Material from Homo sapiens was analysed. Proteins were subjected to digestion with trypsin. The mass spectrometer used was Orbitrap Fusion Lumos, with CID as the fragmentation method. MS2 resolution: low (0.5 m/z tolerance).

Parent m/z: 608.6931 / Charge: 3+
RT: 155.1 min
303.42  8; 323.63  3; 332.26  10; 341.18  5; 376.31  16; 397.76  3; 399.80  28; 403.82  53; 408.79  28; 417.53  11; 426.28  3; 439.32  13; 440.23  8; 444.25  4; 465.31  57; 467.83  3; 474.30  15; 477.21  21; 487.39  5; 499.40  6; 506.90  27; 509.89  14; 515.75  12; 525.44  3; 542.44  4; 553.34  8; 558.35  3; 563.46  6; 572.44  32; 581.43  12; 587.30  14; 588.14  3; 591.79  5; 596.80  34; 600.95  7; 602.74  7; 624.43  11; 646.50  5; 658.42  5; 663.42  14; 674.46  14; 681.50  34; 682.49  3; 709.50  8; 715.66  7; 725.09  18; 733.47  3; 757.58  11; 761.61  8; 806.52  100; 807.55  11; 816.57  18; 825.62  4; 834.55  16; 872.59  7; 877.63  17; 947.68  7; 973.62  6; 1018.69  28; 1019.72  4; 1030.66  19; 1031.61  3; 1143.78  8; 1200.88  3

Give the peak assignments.
553.34,y5
709.50,y7
806.52,y8
403.82,y8++
877.63,y9
439.32,y9++
663.42,y13++
499.40,b3
646.50,b4
733.47,b5
834.55,b6
947.68,b7
474.30,b7++
1018.69,b8
509.89,b8++
558.35,b9++
587.30,b10++
761.61,b13++
825.62,b15++
973.62,y10-NH3
816.57,b6-H2O or b15-H2O++
807.55,y8 iso1
1019.72,b8 iso1

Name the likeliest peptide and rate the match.
(tmt)-VAVFSTLAPGVLHGAR, 0.99

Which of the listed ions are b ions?
b3, b4, b5, b6, b7, b8, b9, b10, b13 and b15.